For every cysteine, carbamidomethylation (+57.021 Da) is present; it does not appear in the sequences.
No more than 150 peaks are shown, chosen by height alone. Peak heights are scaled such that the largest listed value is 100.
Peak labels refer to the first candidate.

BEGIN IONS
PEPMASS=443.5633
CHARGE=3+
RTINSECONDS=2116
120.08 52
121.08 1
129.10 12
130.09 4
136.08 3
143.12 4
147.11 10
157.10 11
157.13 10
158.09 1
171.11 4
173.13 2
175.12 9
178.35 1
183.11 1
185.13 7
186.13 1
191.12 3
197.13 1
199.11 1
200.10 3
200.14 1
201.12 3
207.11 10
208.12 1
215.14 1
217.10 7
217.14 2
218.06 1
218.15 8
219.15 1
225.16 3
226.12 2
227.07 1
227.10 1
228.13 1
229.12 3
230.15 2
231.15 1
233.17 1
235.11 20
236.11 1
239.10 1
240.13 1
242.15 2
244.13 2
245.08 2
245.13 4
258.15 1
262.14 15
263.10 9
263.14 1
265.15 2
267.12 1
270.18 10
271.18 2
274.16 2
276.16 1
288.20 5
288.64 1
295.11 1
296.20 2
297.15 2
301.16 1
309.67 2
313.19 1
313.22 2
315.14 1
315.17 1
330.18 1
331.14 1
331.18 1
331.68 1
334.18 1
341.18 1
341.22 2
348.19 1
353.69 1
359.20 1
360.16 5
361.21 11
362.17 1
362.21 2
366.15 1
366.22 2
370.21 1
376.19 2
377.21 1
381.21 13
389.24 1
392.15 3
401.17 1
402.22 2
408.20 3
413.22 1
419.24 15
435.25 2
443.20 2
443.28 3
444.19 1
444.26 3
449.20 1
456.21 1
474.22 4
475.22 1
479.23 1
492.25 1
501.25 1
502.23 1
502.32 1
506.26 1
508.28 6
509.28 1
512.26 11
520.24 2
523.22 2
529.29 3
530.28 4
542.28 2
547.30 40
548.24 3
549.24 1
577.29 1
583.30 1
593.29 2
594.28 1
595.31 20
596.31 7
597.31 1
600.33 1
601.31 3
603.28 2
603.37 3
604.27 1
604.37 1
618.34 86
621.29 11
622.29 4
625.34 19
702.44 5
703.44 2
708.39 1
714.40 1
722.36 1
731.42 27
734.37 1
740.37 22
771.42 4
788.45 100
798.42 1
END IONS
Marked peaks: 147.11 y1 +K, 262.14 y2 +D, 361.21 y3 +V, 508.28 y4 +F, 595.31 y5 +S, 708.39 y6 +I, 230.15 b2 +TK, 359.20 b3 +E, 474.22 b4 +D, 621.29 b5 +F, 734.37 b6 +I, 129.10 y1-H2O, 130.09 y1-NH3, 244.13 y2-H2O, 577.29 y5-H2O, 341.18 b3-H2O, 456.21 b4-H2O, 603.28 b5-H2O, 593.29 a5, 120.08 imm F, 121.08 imm F iso1, 263.14 y2 iso1, 362.21 y3 iso1, 475.22 b4 iso1, 509.28 y4 iso1, 596.31 y5 iso1, 597.31 y5 iso2, 604.27 b5-H2O iso1, 622.29 b5 iso1
Peptide matches:
1. TKEDFISFVDK [very strong, 99%]
PTMs: none; Formula: C61H93N13O20; Precursor error: +1.6 ppm; Explained intensity: 23%; Cleavages seen: 9 of 10; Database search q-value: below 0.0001; Observed mass: 1327.668 Da
Probable co-eluting peptide: VGLAQMLR (2+, m/z 444.26): 157.10 b2, 175.12 y1, 270.18 b3, 288.20 y2, 341.22 b4, 419.24 y3, 547.30 y4, 618.34 y5, 731.42 y6, 788.45 y7

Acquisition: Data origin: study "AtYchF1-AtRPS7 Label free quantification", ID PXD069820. Sample source (organism): Arabidopsis thaliana. Conditions of this sample: material: whole seedlings; time: 11 days old. Enzymatic digestion was performed using trypsin. Acquisition details: instrument Orbitrap Fusion Lumos, fragmentation HCD.